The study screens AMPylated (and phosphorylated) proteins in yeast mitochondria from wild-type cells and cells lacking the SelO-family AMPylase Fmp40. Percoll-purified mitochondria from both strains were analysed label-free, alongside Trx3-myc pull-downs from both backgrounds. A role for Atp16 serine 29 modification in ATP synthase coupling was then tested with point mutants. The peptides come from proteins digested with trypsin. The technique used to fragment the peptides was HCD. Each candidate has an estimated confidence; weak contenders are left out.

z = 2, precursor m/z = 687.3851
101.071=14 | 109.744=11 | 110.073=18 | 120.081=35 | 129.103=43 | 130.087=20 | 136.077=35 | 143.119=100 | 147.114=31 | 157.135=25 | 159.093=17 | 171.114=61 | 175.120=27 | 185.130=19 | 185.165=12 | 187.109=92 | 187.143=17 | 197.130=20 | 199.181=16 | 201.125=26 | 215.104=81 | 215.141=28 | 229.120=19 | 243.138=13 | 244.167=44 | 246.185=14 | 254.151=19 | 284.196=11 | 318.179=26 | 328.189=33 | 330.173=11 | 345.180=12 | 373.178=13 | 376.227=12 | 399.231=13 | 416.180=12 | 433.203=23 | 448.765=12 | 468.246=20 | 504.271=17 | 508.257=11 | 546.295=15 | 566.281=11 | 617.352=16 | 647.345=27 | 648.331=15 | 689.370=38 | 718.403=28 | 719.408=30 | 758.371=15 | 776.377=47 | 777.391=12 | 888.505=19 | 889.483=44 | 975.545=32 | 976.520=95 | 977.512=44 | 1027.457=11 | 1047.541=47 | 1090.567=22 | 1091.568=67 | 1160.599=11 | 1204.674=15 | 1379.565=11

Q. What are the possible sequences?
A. GLLDSGITIEEVK
Probability correct: 99%
Next best: none

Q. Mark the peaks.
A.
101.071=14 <unassigned> | 109.744=11 <unassigned> | 110.073=18 <unassigned> | 120.081=35 <unassigned> | 129.103=43 <y(1)-H2O+> | 130.087=20 <y(1)-NH3+> | 136.077=35 <unassigned> | 143.119=100 <a(2)+> | 147.114=31 <y(1)+> | 157.135=25 <unassigned> | 159.093=17 <unassigned> | 171.114=61 <b(2)+> | 175.120=27 <unassigned> | 185.130=19 <unassigned> | 185.165=12 <unassigned> | 187.109=92 <unassigned> | 187.143=17 <unassigned> | 197.130=20 <unassigned> | 199.181=16 <unassigned> | 201.125=26 <unassigned> | 215.104=81 <unassigned> | 215.141=28 <unassigned> | 229.120=19 <unassigned> | 243.138=13 <unassigned> | 244.167=44 <unassigned> | 246.185=14 <y(2)+> | 254.151=19 <unassigned> | 284.196=11 <b(3)+> | 318.179=26 <unassigned> | 328.189=33 <unassigned> | 330.173=11 <unassigned> | 345.180=12 <unassigned> | 373.178=13 <unassigned> | 376.227=12 <unassigned> | 399.231=13 <b(4)+> | 416.180=12 <unassigned> | 433.203=23 <unassigned> | 448.765=12 <unassigned> | 468.246=20 <b(5)-H2O+> | 504.271=17 <y(4)+> | 508.257=11 <unassigned> | 546.295=15 <unassigned> | 566.281=11 <unassigned> | 617.352=16 <y(5)+> | 647.345=27 <unassigned> | 648.331=15 <unassigned> | 689.370=38 <unassigned> | 718.403=28 <y(6)+> | 719.408=30 <unassigned> | 758.371=15 <unassigned> | 776.377=47 <unassigned> | 777.391=12 <unassigned> | 888.505=19 <y(8)+> | 889.483=44 <unassigned> | 975.545=32 <y(9)+> | 976.520=95 <unassigned> | 977.512=44 <unassigned> | 1027.457=11 <unassigned> | 1047.541=47 <unassigned> | 1090.567=22 <y(10)+> | 1091.568=67 <unassigned> | 1160.599=11 <unassigned> | 1204.674=15 <unassigned> | 1379.565=11 <unassigned>
Probably mixed in: DVIASIETLDNGK (2+), giving 215.104 b(2)+, 318.179 y(3)+, 328.189 b(3)+, 546.295 y(5)+, 647.345 y(6)+, 1047.541 y(10)+